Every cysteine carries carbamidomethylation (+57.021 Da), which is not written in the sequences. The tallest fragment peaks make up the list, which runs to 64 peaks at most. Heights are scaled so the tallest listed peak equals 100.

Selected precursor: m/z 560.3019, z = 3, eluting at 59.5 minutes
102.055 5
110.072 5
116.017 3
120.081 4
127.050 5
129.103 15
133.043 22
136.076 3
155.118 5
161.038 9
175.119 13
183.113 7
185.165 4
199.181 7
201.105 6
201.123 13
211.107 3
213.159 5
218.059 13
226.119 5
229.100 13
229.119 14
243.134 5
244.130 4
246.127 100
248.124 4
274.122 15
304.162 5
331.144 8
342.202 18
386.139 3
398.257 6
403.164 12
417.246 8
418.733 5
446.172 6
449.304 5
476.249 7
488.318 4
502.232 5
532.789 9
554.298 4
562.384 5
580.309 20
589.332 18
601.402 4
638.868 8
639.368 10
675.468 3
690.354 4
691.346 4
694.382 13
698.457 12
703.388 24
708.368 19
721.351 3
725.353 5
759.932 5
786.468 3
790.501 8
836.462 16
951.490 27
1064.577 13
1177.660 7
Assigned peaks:
175.12 → y1
304.16 → y2
417.25 → y3
580.31 → y4
708.37 → y5
836.46 → y6
418.73 → y6^2
951.49 → y7
476.25 → y7^2
1064.58 → y8
532.79 → y8^2
1177.66 → y9
589.33 → y9^2
638.87 → y10^2
703.39 → y11^2
759.93 → y12^2
274.12 → b2
403.16 → b3
502.23 → b4
690.35 → y5-H2O
691.35 → y5-NH3
694.38 → y11-H2O^2
133.04 → a1
246.13 → a2
554.30 → precursor-H2O^3
185.17 → int VL-CO
201.12 → int EV-CO
211.11 → int EV-H2O
213.16 → int VL
229.12 → int EV
243.13 → int IE
244.13 → int DK
342.20 → int IEV
102.06 → E immonium
136.08 → Y immonium
639.37 → y10^2 13C
Sequence: CIEVLIDKQYIER [0.99]
Modified residues: only the fixed ones
Molecular formula: C74H123N19O23S
Calculated monoisotopic mass: 1677.8760 Da
Source protein: Cullin-2 (CUL2, Q13617)
Taxon: Homo sapiens
Residues the ladder does not order: none

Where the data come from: The sample is from Homo sapiens. The proteins were cleaved with trypsin. Fragmented using HCD.